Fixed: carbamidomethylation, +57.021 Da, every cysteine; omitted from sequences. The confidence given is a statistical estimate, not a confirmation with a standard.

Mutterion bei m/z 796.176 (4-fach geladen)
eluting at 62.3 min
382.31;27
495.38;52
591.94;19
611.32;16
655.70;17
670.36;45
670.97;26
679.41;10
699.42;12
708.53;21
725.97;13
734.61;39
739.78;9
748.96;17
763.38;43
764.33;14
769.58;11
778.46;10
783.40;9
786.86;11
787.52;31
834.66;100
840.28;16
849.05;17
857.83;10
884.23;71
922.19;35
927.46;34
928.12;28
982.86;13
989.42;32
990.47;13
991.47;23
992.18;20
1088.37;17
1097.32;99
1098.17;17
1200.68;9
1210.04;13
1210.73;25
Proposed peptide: RDILITQMGTAQSVSLKPGPVPEPGAEPHR, probability 90%
Mods: none | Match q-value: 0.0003 | From protein: Protein bassoon (Bsn, O88778) | Order not shown by the fragments: R1-I5, T6-Q7, M8-A11, S15-L16, P18-P20, P22-E23, P24-R30
Peaks accounted for:
y(7)++ 382.31
y(9)++ 495.38
b(5) 611.32
y(13)++ 670.36
b(13)++ 708.53
y(14)++ 734.61
y(7) 763.38
y(7) isotope 764.33
y(16)++ 834.66
b(7) 840.28
b(16)-H2O++ 849.05
b(16)++ or y(25)+++ 857.83
y(17)++ 884.23
b(17)++ 922.19
y(18)++ 927.46
y(9) 989.42
y(9) isotope 990.47
y(19)++ 991.47
y(10) 1088.37
b(21)++ 1097.32
b(11) 1200.68
b(23)++ 1210.04

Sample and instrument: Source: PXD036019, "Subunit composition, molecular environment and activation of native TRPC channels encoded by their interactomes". The study covers Mus musculus and Rattus norvegicus. Recorded for this sample: material: brain plasma membrane-enriched fraction; extract: solubilised in ComplexioLyte CL-91. Protease used: trypsin. Fragment m/z values are accurate only to about 0.5.